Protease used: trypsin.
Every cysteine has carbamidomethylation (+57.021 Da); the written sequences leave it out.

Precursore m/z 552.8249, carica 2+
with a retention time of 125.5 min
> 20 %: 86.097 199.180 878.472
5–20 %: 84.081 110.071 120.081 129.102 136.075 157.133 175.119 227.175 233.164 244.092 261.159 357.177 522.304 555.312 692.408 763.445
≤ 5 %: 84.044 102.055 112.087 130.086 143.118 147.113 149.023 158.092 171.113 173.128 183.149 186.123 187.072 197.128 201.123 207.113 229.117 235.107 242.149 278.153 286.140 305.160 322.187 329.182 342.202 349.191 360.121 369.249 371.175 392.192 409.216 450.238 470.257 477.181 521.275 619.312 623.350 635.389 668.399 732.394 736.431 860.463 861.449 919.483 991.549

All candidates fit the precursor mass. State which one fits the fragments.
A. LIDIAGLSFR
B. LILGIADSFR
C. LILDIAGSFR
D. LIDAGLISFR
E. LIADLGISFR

D
Matched b and y ions per candidate: 9 for A, 6 for B, 6 for C, 12 for D and 8 for E.

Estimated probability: 99%
Peak labels: 86.097 (immonium L/I), 112.087 (immonium R-NH3), 120.081 (immonium F), 143.118 (internal GL-CO), 158.092 (y1-NH3), 171.113 (internal GL), 173.128 (internal IS-CO), 175.119 (y1), 187.072 (internal DA), 199.180 (a2), 201.123 (internal IS), 207.113 (internal SF-CO), 227.175 (b2), 229.117 (internal ID), 235.107 (internal SF), 244.092 (internal DAG), 305.160 (y2-NH3), 322.187 (y2), 342.202 (b3), 392.192 (y3-NH3), 409.216 (y3), 470.257 (b5), 522.304 (y4), 635.389 (y5), 692.408 (y6), 763.445 (y7), 860.463 (y8-H2O), 861.449 (y8-NH3), 878.472 (y8), 991.549 (y9)
Likely co-fragmented peptide: AIGDLIATAMK, charge 2, m/z 552.31; its peaks: 147.113 (y1), 242.149 (b3), 278.153 (y2), 349.191 (y3), 357.177 (b4), 450.238 (y4), 521.275 (y5)